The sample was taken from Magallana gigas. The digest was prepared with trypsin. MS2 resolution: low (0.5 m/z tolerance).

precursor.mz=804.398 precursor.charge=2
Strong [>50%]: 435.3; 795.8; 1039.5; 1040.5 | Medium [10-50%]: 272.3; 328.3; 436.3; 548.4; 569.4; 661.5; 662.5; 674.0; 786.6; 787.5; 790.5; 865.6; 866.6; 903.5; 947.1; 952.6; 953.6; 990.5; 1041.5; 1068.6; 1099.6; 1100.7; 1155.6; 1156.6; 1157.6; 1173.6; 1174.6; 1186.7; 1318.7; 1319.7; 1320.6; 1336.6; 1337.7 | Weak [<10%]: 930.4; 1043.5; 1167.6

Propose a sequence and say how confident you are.
YSGNSFSGFLLYPR
Posterior probability: 99%

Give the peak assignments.
272.3 y2; 435.3 y3; 436.3 y3 isotope; 548.4 y4; 661.5 y5; 662.5 y5 isotope; 790.5 y6-H2O; 795.8 p-H2O(2+); 865.6 y7; 866.6 y7 isotope; 930.4 b9-NH3; 952.6 y8; 953.6 y8 isotope; 1043.5 b10-NH3; 1099.6 y9; 1100.7 y9 isotope; 1155.6 b11-H2O; 1156.6 b11-NH3; 1157.6 b11-NH3 isotope; 1173.6 b11; 1174.6 b11 isotope; 1186.7 y10; 1318.7 b12-H2O; 1319.7 b12-NH3; 1320.6 b12-NH3 isotope; 1336.6 b12; 1337.7 b12 isotope

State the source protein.
C1q domain-containing protein (A0A8W8NTR4), residues 193 to 206; the same sequence is also encoded elsewhere (other genes: 1).

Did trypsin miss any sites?
No missed cleavages.